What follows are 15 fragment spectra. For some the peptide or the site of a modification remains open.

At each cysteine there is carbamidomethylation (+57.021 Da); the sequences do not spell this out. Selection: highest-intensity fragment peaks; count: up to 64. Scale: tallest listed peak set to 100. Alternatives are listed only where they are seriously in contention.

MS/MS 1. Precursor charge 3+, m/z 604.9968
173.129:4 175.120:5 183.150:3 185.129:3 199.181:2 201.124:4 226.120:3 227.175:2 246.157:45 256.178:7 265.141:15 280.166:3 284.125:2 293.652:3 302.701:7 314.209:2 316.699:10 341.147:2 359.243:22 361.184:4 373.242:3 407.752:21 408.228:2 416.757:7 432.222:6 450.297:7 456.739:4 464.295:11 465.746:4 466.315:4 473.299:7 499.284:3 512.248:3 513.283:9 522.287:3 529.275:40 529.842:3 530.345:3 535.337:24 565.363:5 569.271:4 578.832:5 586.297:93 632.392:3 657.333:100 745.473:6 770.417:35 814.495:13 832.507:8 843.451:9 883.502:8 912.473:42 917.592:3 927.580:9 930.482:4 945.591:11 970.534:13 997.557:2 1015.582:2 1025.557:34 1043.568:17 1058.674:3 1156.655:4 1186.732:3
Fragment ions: 175.12 (y1), 246.16 (y2), 361.18 (y3), 432.22 (y4), 529.28 (y5), 265.14 (y5++), 586.30 (y6), 293.65 (y6++), 657.33 (y7), 770.42 (y8), 883.50 (y9), 970.53 (y10), 256.18 (b2), 466.32 (b4), 843.45 (b7), 930.48 (b8), 465.75 (b8++), 1043.57 (b9), 522.29 (b9++), 1156.66 (b10), 578.83 (b10++), 512.25 (y5-NH3), 569.27 (y6-NH3), 535.34 (b5-H3PO4), 632.39 (b6-H3PO4), 316.70 (b6-H3PO4++), 745.47 (b7-H3PO4), 373.24 (b7-H3PO4++), 832.51 (b8-H3PO4), 912.47 (b8-H2O), 416.76 (b8-H3PO4++), 456.74 (b8-H2O++), 945.59 (b9-H3PO4), 1025.56 (b9-H2O), 473.30 (b9-H3PO4++), 513.28 (b9-H2O++), 1058.67 (b10-H3PO4), 529.84 (b10-H3PO4++), 565.36 (b11-H3PO4++), 1186.73 (b12-H3PO4), 1015.58 (a9), 173.13 (internal LS-CO), 185.13 (internal LA), 199.18 (internal LL-CO), 201.12 (internal LS), 226.12 (internal AGP), 227.18 (internal LL), 284.13 (internal PAD), 314.21 (internal LSL), 341.15 (internal GPAD), 530.35 (b10-H3PO4++ isotope)
ID: RVPLS(+79.97)PLSLLAGPADAR
Est. probability: 99%
Mods: phosphorylation on S5
Elemental formula: C77H134N23O25P
Theoretical neutral mass: 1811.9659 Da
Precursor mass error: +1.5 ppm

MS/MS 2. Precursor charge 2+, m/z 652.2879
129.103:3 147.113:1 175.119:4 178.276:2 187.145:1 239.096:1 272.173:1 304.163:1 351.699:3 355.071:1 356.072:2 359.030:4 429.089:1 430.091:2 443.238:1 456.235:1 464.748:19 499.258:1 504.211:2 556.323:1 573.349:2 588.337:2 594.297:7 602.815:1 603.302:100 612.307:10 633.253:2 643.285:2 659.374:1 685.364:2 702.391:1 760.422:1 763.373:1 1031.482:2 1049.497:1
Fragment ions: none made
ID: unassigned

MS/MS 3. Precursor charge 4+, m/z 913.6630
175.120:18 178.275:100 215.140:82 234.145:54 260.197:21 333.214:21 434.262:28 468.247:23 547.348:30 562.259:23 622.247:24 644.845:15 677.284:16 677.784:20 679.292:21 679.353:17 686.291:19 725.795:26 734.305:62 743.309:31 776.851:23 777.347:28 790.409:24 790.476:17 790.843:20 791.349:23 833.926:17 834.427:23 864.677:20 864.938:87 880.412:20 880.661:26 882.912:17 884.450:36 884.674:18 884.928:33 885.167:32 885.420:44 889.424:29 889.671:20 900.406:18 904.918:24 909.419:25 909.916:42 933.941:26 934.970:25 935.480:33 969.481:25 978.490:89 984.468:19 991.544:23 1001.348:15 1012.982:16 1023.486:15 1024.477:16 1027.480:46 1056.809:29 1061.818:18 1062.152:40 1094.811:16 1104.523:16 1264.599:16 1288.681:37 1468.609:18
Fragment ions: none made
ID: no confident match

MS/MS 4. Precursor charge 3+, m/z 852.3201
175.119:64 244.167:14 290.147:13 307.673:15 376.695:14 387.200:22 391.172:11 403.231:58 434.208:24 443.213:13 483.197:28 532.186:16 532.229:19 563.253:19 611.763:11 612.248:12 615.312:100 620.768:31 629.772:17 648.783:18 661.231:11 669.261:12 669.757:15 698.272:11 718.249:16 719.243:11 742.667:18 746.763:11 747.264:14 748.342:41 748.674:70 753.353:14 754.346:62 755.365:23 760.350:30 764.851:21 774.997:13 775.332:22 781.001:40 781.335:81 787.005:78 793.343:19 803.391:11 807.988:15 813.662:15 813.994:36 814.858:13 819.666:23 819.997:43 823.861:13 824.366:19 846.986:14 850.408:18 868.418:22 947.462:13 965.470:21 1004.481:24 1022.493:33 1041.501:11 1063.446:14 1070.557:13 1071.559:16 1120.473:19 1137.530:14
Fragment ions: 175.12 (y1), 290.15 (y2), 403.23 (y3), 615.31 (y5), 1063.45 (y9), 532.23 (y9++), 1120.47 (y10), 387.20 (b3), 307.67 (b5++), 781.34 (b6), 391.17 (b6++), 532.19 (b8++), 661.23 (b10++), 718.25 (b11++), 746.76 (b12++), 868.42 (y8-H3PO4), 965.47 (y9-H3PO4), 1022.49 (y10-H3PO4), 483.20 (b8-H3PO4++), 669.26 (b11-H3PO4++), 753.35 (a6), 819.67 (prec-H3PO4+++), 669.76 (b11-H3PO4++ isotope), 747.26 (b12++ isotope), 820.00 (prec-H3PO4+++ isotope)
ID: RTEARS(+79.97)S(+79.97)DEENGPPSS(+79.97)PDLDR
Est. probability: 80%
Alternatives: RTEARS(+79.97)S(+79.97)DEENGPPS(+79.97)SPDLDR, 10%; RT(+79.97)EARSS(+79.97)DEENGPPSS(+79.97)PDLDR, 5%

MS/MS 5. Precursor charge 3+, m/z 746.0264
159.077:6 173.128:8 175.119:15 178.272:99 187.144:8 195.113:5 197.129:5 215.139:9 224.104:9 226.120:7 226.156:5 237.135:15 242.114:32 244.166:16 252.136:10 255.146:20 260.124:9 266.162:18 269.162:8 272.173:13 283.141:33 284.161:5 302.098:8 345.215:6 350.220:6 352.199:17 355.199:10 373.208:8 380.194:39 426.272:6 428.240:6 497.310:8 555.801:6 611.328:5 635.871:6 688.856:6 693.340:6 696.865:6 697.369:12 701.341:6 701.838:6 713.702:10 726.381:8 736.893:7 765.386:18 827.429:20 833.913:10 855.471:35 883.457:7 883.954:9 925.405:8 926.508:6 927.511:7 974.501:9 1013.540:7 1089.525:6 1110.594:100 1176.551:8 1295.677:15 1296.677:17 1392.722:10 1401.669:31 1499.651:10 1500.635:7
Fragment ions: 244.17 (y2), 925.41 (y8), 1499.65 (y13), 693.34 (y18+++), 159.08 (b2), 260.12 (b3), 373.21 (b4), 226.16 (y2-H2O), 426.27 (y4-H3PO4), 497.31 (y5-H3PO4), 726.38 (y7-H3PO4), 827.43 (y8-H3PO4), 974.50 (y9-H3PO4), 1089.53 (y10-H3PO4), 1176.55 (y11-H3PO4), 1401.67 (y13-H3PO4), 701.34 (y13-H3PO4++), 765.39 (y14-H3PO4++), 833.91 (y15-H3PO4++), 883.46 (y16-H3PO4++), 242.11 (b3-H2O), 355.20 (b4-H2O), 345.22 (a4), 350.22 (internal LVH), 701.84 (y13-H3PO4++ isotope), 883.95 (y16-H3PO4++ isotope), 1500.64 (y13 isotope)
ID: ASTLVHKPQSDFTNDALS(+79.97)PK
Est. probability: 99%
Mods: phosphorylation on S18
Elemental formula: C94H151N26O35P
Theoretical neutral mass: 2235.0573 Da
Precursor mass error: +0.0 ppm

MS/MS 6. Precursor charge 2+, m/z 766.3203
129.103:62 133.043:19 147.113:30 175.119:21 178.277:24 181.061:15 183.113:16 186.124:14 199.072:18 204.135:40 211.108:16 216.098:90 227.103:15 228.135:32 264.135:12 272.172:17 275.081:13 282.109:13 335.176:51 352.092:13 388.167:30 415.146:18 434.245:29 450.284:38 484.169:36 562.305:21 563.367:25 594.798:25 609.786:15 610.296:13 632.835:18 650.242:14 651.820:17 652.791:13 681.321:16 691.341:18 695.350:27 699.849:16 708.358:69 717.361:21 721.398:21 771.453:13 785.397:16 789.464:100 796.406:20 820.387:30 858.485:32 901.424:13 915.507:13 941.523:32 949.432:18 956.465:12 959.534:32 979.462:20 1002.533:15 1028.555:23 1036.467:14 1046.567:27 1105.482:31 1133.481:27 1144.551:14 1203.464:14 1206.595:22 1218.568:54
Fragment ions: 147.11 (y1), 204.14 (y2), 335.18 (y3), 434.25 (y4), 562.31 (y6), 691.34 (y7), 820.39 (y8), 949.43 (y9), 1036.47 (y10), 1203.46 (y11), 216.10 (b2), 129.10 (y1-H2O), 186.12 (y2-H2O), 1105.48 (y11-H3PO4), 1218.57 (y12-H3PO4), 609.79 (y12-H3PO4++), 199.07 (b2-NH3), 228.14 (internal GAV), 610.30 (y12-H3PO4++ isotope)
ID: SQLS(+79.97)SEEEGAVMGK
Est. probability: 98%
Mods: phosphorylation on S4
Elemental formula: C58H99N16O28PS
Theoretical neutral mass: 1530.6273 Da
Precursor mass error: -0.8 ppm

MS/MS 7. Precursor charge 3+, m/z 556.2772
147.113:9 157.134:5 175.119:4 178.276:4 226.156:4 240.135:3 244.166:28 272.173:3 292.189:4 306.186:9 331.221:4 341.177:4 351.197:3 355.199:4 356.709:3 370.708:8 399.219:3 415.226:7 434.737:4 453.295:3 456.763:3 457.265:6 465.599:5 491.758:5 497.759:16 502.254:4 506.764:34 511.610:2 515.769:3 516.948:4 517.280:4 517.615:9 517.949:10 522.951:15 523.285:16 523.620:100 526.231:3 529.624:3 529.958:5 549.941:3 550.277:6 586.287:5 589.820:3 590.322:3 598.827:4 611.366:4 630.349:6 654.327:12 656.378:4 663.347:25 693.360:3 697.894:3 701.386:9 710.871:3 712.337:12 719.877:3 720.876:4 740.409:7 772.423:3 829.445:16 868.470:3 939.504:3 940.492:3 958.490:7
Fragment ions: 147.11 (y1), 244.17 (y2), 502.25 (y4), 630.35 (y5), 701.39 (y6), 351.20 (y6++), 772.42 (y7), 829.45 (y8), 415.23 (y8++), 958.49 (y9), 712.34 (b13++), 226.16 (y2-H2O), 355.20 (y3-H2O), 453.30 (b4-H3PO4), 611.37 (b6-H3PO4), 306.19 (b6-H3PO4++), 740.41 (b7-H3PO4), 370.71 (b7-H3PO4++), 399.22 (b8-H3PO4++), 868.47 (b9-H3PO4), 434.74 (b9-H3PO4++), 939.50 (b10-H3PO4), 598.83 (b12-H3PO4++), 663.35 (b13-H3PO4++), 523.62 (prec-H3PO4+++), 550.28 (prec-H2O+++), 940.49 (b10-H3PO4 isotope)
ID: RKVS(+79.97)SAEGAAKEEPK
Est. probability: 70%
Alternatives: RKVSS(+79.97)AEGAAKEEPK, 30%

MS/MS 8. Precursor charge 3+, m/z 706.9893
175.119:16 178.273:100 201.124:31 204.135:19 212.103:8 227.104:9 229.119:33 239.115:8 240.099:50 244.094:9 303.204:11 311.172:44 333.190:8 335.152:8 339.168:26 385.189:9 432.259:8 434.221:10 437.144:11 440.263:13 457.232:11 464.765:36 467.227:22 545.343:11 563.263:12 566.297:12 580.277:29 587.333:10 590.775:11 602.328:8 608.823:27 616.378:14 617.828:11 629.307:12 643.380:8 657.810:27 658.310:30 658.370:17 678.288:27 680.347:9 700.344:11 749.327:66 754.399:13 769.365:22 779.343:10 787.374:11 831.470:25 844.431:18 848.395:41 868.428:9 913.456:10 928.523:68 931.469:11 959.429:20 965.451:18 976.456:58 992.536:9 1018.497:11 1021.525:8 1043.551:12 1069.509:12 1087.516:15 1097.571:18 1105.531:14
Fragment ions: 175.12 (y1), 333.19 (y3), 432.26 (y4), 545.34 (y5), 616.38 (y6), 831.47 (y9), 928.52 (y10), 464.77 (y10++), 1043.55 (y11), 754.40 (y16++), 779.34 (b8-H3PO4)
ID: EMSPS(+79.97)PPAAQDPGGTALVSAR
Est. probability: 55%
Alternatives: EMS(+79.97)PSPPAAQDPGGTALVSAR, 45%

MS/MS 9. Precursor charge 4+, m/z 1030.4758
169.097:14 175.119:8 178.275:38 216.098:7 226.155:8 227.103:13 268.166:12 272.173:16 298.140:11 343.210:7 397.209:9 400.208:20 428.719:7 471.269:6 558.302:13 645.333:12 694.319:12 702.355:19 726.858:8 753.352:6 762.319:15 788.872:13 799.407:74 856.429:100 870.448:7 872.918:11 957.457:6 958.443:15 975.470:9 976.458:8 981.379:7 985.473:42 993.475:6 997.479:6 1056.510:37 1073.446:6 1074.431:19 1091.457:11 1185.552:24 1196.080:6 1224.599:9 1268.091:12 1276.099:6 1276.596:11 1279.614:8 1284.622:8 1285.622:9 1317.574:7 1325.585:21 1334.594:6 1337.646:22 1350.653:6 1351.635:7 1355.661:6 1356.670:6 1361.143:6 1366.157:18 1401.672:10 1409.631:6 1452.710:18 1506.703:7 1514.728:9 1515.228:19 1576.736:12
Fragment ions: 175.12 (y1), 272.17 (y2), 343.21 (y3), 471.27 (y4), 558.30 (y5), 645.33 (y6), 702.36 (y7), 799.41 (y8), 400.21 (y8++), 856.43 (y9), 428.72 (y9++), 985.47 (y10), 1056.51 (y11), 1185.55 (y12), 1284.62 (y13), 1355.66 (y14), 1452.71 (y15), 726.86 (y15++), 1196.08 (y24++), 1224.60 (y25++), 1337.65 (y27++), 1366.16 (y28++), 1401.67 (y29++), 1514.73 (y31++), 216.10 (b2), 1091.46 (b10), 993.48 (b10-H3PO4), 1073.45 (b10-H2O), 1074.43 (b10-NH3), 1325.59 (b26-NH3++), 1409.63 (b28-NH3++), 169.10 (internal AP), 226.16 (internal PK), 227.10 (internal PE), 268.17 (internal PAV), 298.14 (internal PEA), 397.21 (internal PAVE), 1285.62 (y13 isotope), 1356.67 (y14 isotope), 1515.23 (y31++ isotope)
ID: QSNPKSS(+79.97)PGQPEAGPEGAQERPSQAAPAVEAEGPGSSQAPR
Est. probability: 70%
Alternatives: QSNPKS(+79.97)SPGQPEAGPEGAQERPSQAAPAVEAEGPGSSQAPR, 25%

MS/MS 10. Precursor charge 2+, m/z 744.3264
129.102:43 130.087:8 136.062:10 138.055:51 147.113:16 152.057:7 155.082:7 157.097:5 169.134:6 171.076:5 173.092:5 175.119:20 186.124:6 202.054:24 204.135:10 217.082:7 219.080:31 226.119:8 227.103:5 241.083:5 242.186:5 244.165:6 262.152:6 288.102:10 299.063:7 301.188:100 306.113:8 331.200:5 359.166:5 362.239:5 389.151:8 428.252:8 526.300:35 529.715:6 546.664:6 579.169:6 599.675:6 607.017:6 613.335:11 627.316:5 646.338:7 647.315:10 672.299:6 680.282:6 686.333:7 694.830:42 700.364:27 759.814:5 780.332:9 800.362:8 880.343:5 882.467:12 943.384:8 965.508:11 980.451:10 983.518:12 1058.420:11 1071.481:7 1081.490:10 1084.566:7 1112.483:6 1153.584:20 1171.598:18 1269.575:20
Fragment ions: 147.11 (y1), 204.14 (y2), 301.19 (y3), 526.30 (y5), 613.34 (y6), 700.36 (y7), 980.45 (y9), 1081.49 (y10), 1269.58 (y12), 219.08 (b2), 306.11 (b3), 129.10 (y1-H2O), 130.09 (y1-NH3), 186.12 (y2-H2O), 882.47 (y9-H3PO4), 983.52 (y10-H3PO4), 1084.57 (y11-H3PO4), 1171.60 (y12-H3PO4), 155.08 (b2-CH4SO), 288.10 (b3-H2O), 389.15 (b4-H2O), 226.12 (internal PQ)
ID: AM(+15.99)STTS(+79.97)ISSPQPGK
Est. probability: 90%
Mods: oxidation on M2 and phosphorylation on S6
Elemental formula: C57H99N16O26PS
Theoretical neutral mass: 1486.6375 Da
Precursor mass error: +0.5 ppm

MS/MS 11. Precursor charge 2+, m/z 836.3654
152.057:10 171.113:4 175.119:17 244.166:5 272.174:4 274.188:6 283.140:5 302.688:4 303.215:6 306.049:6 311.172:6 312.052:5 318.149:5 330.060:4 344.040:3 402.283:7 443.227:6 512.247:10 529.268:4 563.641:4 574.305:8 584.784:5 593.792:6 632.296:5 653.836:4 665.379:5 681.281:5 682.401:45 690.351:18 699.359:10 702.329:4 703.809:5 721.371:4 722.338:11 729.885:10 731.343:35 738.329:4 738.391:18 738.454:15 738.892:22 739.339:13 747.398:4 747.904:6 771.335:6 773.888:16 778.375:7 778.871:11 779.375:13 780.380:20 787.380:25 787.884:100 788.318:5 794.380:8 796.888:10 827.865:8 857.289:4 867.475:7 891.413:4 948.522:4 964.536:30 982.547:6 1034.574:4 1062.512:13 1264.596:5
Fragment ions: 175.12 (y1), 303.22 (y2), 402.28 (y3), 780.38 (y6), 1062.51 (y9), 632.30 (y11++), 171.11 (b2), 682.40 (y6-H3PO4), 867.48 (y8-H3PO4), 964.54 (y9-H3PO4), 702.33 (y13-H3PO4++), 311.17 (b4-H3PO4), 512.25 (b6-H3PO4), 794.38 (b9-H3PO4), 787.38 (prec-H3PO4++), 283.14 (internal PGQ)
ID: LGAS(+79.97)NSPGQPNS(+79.97)VKR
Est. probability: 55%
Alternatives: LGASNS(+79.97)PGQPNS(+79.97)VKR, 45%

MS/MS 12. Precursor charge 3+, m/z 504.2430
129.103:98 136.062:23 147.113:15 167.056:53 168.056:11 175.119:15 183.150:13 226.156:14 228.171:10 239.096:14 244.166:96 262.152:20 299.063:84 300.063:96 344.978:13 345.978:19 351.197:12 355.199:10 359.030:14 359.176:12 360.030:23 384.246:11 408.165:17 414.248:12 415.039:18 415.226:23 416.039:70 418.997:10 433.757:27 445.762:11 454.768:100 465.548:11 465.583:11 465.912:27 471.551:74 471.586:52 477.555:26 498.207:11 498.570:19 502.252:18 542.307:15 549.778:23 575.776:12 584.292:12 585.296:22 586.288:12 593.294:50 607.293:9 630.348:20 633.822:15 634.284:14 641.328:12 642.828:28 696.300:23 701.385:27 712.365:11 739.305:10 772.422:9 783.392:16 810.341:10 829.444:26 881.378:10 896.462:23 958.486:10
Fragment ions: 147.11 (y1), 244.17 (y2), 502.25 (y4), 630.35 (y5), 701.39 (y6), 351.20 (y6++), 772.42 (y7), 829.44 (y8), 415.23 (y8++), 958.49 (y9), 228.17 (b2), 739.31 (b7), 810.34 (b8), 881.38 (b9), 634.28 (b12++), 129.10 (y1-H2O), 226.16 (y2-H2O), 355.20 (y3-H2O), 549.78 (y11-H3PO4++), 593.29 (y12-H3PO4++), 642.83 (y13-H3PO4++), 641.33 (b7-H3PO4), 712.37 (b8-H3PO4), 585.30 (b12-H3PO4++), 633.82 (b13-H3PO4++), 471.59 (prec-H3PO4+++), 498.57 (prec-NH3+++)
ID: KVSS(+79.97)AEGAAKEEPK
Est. probability: 75%
Alternatives: KVS(+79.97)SAEGAAKEEPK, 25%

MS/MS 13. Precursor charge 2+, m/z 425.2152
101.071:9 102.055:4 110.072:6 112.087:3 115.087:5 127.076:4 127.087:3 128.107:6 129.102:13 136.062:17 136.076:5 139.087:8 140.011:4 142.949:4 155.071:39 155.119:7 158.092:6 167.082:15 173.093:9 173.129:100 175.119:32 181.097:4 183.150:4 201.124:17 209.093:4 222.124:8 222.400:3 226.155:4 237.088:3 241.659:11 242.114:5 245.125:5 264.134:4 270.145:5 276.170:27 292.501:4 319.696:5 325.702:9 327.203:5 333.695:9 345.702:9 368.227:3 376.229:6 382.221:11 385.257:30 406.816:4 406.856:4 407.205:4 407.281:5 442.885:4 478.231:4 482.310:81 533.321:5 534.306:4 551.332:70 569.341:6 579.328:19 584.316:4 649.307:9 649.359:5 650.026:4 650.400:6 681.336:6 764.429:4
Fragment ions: 175.12 (y1), 385.26 (y3), 482.31 (y4), 241.66 (y4++), 649.31 (y5), 201.12 (b2), 158.09 (y1-NH3), 368.23 (y3-NH3), 551.33 (y5-H3PO4), 276.17 (y5-H3PO4++), 650.40 (y6-H3PO4), 325.70 (y6-H3PO4++), 270.15 (b3-H3PO4), 173.13 (a2), 376.23 (prec-H3PO4++), 112.09 (imm. R-NH3)
ID: TVS(+79.97)PPIR
Est. probability: 99%
Mods: phosphorylation on S3
Elemental formula: C34H61N10O13P
Theoretical neutral mass: 848.4157 Da
Precursor mass error: +0.2 ppm

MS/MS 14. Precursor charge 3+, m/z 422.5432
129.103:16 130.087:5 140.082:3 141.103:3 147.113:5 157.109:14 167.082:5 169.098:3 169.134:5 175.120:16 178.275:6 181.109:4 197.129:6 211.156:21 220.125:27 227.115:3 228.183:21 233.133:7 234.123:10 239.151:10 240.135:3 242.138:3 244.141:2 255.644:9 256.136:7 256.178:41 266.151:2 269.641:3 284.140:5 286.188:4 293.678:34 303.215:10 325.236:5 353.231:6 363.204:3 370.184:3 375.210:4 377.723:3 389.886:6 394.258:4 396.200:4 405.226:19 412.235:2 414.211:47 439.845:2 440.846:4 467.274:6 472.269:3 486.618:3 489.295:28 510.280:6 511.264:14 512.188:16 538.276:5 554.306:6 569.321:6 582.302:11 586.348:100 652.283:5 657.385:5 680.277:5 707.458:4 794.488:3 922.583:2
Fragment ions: 175.12 (y1), 303.22 (y2), 489.30 (y3), 586.35 (y4), 293.68 (y4++), 657.39 (y5), 377.72 (y6++), 244.14 (b2), 512.19 (b4), 680.28 (b6), 157.11 (y1-H2O), 286.19 (y2-NH3), 472.27 (y3-NH3), 569.32 (y4-NH3), 412.24 (y7-H3PO4++), 227.12 (b2-NH3), 414.21 (b4-H3PO4), 511.26 (b5-H3PO4), 256.14 (b5-H3PO4++), 582.30 (b6-H3PO4), 652.28 (a6), 389.89 (prec-H3PO4+++), 141.10 (internal PA-CO), 169.10 (internal PA), 266.15 (internal PAP), 284.14 (internal PW)
ID: SRTS(+79.97)PAPWKR
Est. probability: 90%
Alternatives: SRT(+79.97)SPAPWKR, 5%
Mods: phosphorylation on S4
Elemental formula: C52H85N18O17P
Theoretical neutral mass: 1264.6078 Da
Precursor mass error: +0.0 ppm

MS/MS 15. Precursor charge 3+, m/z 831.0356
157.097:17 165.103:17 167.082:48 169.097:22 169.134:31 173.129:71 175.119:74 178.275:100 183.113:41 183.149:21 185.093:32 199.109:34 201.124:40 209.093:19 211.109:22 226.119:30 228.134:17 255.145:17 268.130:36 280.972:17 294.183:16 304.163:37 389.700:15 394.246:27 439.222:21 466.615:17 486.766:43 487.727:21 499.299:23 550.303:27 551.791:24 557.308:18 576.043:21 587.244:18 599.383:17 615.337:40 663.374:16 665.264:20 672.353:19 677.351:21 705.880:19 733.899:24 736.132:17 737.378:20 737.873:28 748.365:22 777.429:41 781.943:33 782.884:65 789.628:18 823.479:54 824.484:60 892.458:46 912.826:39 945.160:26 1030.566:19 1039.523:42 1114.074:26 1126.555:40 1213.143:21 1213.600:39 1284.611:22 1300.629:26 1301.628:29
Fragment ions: 175.12 (y1), 550.30 (y4), 663.37 (y5), 777.43 (y6), 892.46 (y7), 1039.52 (y8), 1126.56 (y9), 1213.60 (y10), 1300.63 (y11), 677.35 (b6-H3PO4), 439.22 (b8-H3PO4++), 587.24 (b10-H2O++), 1301.63 (y11 isotope)
ID: HRVS(+79.97)SQAEDTSSSFDNLFIDR
Est. probability: 50%
Alternatives: HRVSS(+79.97)QAEDTSSSFDNLFIDR, 45%

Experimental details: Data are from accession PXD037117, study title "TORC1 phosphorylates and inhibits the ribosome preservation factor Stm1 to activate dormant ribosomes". The study covers Saccharomyces cerevisiae and Homo sapiens. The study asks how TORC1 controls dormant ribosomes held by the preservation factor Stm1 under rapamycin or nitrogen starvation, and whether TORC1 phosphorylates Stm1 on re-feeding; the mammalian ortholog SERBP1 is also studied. The mass spectrometer was Orbitrap Fusion Lumos.